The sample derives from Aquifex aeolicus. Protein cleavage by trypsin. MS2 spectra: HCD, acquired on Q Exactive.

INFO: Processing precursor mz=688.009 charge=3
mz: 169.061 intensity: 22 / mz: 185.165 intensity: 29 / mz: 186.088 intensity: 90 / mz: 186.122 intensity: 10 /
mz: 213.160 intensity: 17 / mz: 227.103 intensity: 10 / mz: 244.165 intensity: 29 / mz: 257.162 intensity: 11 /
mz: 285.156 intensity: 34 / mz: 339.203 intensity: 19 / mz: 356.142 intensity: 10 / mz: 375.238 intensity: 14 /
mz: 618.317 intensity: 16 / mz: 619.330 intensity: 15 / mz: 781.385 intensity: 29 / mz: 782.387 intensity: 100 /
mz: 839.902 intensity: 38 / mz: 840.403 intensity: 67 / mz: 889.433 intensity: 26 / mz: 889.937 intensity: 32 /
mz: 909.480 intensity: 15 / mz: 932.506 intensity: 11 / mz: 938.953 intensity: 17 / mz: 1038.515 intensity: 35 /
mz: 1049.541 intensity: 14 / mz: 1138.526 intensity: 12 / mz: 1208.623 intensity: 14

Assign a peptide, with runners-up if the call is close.
ANVVDPEEAVEKYGADTVR
Match confidence: firm, 99%

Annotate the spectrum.
782.387  y14²⁺
186.088  b2
840.403  y15²⁺ iso1
839.902  y15²⁺
1038.515  y9
285.156  b3
889.937  y16²⁺ iso1
781.385  y7
889.433  y16²⁺
169.061  b2-NH3
618.317  y6
909.480  y8
375.238  y3
1208.623  y11
257.162  a3
227.103  int. PE